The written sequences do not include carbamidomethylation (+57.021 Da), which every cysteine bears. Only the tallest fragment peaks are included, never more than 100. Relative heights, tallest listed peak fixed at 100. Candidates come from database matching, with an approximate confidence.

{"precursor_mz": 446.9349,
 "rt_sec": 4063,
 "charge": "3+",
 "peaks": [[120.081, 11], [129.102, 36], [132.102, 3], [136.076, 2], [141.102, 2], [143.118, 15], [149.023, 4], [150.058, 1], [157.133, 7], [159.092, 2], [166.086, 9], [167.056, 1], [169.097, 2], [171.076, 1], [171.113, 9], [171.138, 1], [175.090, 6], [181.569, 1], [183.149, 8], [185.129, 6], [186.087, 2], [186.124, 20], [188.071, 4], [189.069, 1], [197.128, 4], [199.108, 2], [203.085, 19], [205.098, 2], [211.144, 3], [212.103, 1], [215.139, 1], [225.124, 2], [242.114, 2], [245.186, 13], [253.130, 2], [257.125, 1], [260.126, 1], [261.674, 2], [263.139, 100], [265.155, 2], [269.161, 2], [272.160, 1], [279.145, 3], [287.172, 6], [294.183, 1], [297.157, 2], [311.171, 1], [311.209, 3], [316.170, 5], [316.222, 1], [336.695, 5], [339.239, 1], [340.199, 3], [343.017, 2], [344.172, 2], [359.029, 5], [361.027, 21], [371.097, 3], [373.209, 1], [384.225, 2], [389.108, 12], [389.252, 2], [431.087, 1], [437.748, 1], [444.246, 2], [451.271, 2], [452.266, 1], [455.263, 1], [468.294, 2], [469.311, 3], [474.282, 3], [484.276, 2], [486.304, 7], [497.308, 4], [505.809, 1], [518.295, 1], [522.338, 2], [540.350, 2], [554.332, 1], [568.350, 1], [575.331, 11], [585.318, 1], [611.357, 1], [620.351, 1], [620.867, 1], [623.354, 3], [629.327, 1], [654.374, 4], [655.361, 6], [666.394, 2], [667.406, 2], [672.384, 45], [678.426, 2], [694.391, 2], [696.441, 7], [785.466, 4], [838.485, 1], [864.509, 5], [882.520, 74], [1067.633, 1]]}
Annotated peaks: a2 at 143.118, immonium W at 159.092, b2 at 171.113, y1 at 205.098, internal TGK-H2O at 269.161, b3 at 272.160, internal TGK at 287.172, b4-H2O at 311.171, y5++ at 336.695, internal KPI at 339.239, y2-NH3 at 344.172, internal TGKP at 384.225, internal PTIR at 468.294, y3 at 474.282, y8++ at 505.809, b6 at 554.332, y4 at 575.331, y11-H2O++ at 611.357, y5-H2O at 654.374, y5-NH3 at 655.361, y5 at 672.384, internal PIPTIR at 678.426, y6 at 785.466, y7-H2O at 864.509, y7 at 882.520, y9 at 1067.633
Leading candidate: VATGKPIPTIRW
Conf.: high
Runners-up: nothing close
Chemical formula: C63H103N17O15
Calculated mass: 1337.7820 Da
Error: +0.7 ppm
Share of listed intensity explained: 34%
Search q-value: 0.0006
Protein: Contactin-1 (CNTN1, Q12860)
Neutral mass: 1337.783 Da
Cleavage: one end was not made by the enzyme
Stretches of unproven order: V1-A2, I10-R11

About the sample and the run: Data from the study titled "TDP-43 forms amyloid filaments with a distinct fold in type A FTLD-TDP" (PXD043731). Taxon: Homo sapiens. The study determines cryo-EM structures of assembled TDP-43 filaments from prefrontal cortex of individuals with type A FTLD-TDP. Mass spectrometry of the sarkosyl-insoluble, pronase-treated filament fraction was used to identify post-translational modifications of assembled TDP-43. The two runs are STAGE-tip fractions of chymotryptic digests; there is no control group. Proteins were proteolysed with chymotrypsin. MS instrument: Orbitrap Eclipse | fragmentation: HCD.